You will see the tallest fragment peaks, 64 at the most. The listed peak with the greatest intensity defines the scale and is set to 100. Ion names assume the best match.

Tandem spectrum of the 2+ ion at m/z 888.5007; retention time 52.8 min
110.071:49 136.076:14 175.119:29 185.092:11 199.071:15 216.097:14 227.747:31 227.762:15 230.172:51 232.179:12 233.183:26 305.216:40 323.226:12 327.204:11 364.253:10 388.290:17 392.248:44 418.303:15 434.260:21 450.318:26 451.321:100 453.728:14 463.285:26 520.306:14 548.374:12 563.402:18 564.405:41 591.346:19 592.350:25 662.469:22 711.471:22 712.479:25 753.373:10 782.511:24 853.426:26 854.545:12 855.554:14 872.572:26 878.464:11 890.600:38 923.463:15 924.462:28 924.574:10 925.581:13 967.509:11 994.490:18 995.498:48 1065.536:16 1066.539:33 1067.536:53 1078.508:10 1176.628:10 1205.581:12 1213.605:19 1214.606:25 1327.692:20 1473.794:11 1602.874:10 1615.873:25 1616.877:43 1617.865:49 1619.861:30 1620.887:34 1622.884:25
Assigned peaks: 451.321 y1 +K[+304.2071], 564.405 y2 +L, 711.471 y3 +F, 782.511 y4 +A, 392.248 b1 +[+304.2071]-S, 463.285 b2 +A, 520.306 b3 +G, 591.346 b4 +A, 923.463 b7 +C[+57.0215]TA, 994.490 b8 +A, 1065.536 b9 +A, 364.253 a1, 305.216 tag ion
Best candidate: [+304.2071]-SAGAC[+57.0215]TAAAFLK[+304.2071] [secure, 99%]
PTMs: a TMTpro tag on the N-terminus, carbamidomethylation on C5 and a TMTpro tag on K12
Elemental formula: C66[13C]14H132N16[15N]4O22S
Calculated monoisotopic mass: 1774.9897 Da
Matched intensity: 25%
Backbone bonds with an ion: 9 of 11
Species: Homo sapiens

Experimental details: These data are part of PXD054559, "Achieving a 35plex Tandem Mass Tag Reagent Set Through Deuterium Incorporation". Species sampled: Homo sapiens. Sample conditions: material: cells. Enzyme used for proteolysis: trypsin. Fragmentation mode: HCD.